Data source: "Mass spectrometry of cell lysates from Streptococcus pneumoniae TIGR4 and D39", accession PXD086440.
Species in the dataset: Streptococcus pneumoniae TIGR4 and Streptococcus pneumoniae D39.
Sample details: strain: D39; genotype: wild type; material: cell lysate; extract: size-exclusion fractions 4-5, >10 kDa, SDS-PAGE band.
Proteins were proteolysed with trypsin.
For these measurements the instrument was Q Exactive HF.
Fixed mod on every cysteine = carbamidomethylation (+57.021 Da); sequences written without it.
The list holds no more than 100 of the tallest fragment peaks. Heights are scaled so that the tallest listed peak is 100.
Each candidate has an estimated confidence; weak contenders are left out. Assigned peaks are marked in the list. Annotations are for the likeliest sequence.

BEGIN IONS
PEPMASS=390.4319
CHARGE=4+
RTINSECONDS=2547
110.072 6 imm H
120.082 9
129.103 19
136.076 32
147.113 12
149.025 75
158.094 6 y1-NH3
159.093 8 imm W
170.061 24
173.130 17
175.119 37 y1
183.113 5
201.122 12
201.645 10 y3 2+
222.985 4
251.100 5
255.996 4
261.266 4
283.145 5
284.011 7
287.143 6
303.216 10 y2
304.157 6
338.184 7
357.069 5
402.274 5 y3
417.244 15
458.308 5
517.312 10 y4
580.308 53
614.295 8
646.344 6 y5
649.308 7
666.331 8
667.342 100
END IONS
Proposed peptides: {"WNHGDMTAEDVKR": 0.90}
Mods: none
Precursor error: -0.6 ppm
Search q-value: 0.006
Protein match: Dihydroxy-acid dehydratase (ilvD, Q04I44)
Protein positions: 173-185
Taxon: Streptococcus pneumoniae
Precursor neutral mass: 1557.698 Da
Order taken from the database: W1-A8